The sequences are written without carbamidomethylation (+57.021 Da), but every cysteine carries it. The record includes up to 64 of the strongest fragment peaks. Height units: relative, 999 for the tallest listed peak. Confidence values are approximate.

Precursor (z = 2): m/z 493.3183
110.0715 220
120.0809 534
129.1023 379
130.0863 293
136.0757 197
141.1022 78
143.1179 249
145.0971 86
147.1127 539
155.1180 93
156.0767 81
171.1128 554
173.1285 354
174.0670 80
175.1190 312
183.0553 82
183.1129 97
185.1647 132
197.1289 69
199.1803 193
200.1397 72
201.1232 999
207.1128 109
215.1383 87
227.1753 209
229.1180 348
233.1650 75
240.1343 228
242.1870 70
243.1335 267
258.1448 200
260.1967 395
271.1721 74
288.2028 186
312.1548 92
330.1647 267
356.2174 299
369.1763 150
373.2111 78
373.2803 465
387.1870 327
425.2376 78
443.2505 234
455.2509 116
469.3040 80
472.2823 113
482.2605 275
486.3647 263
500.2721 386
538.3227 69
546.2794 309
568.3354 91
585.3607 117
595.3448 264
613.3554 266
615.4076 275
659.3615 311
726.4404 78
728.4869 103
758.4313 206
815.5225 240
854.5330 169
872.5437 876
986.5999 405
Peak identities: {"int(SL)": 201.1232, "y8": 872.5437, "b2": 171.1128, "y1": 147.1127, "y3": 373.2803, "y2": 260.1967, "b5": 500.2721, "y1-H2O": 129.1023, "int(SL-CO)": 173.1285, "int(GSLE)": 387.1870, "int(LEI)": 356.2174, "y1-NH3": 130.0863, "y5": 615.4076, "b5-H2O": 482.2605, "int(LE)": 243.1335, "int(SLE)": 330.1647, "b6": 613.3554, "b6-H2O": 595.3448, "y4": 486.3647, "a2": 143.1179, "y7": 815.5225, "int(SLEI)": 443.2505, "b3-H2O": 240.1343, "int(IL)": 227.1753, "b3": 258.1448, "int(IL-CO)": 199.1803, "y8-H2O": 854.5330, "a6": 585.3607, "y6": 728.4869, "int(SL-H2O)": 183.1129, "int(SLE-H2O)": 312.1548, "int(LE-CO)": 215.1383, "int(LEIL)": 469.3040, "b7": 726.4404, "y2-H2O": 242.1870}
Best candidate: IGSLEILLK (confident)
Mods: none
Formula: C46H84N10O13
Calculated mass: 984.6219 Da
Mass error: +0.1 ppm
Bonds covered: 8 of 8

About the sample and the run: Species in the dataset: Spodoptera frugiperda and Trichoplusia ni. Conditions of this sample: strain: Sf21; material: cells; extract: tryptic peptides, high pH reversed-phase prefractionated; method: MaxQuant Andromeda peak list, HCD FTMS. Proteolysis was carried out with trypsin. Fragment m/z values are singly charged equivalents where a charge could be assigned, and as recorded otherwise.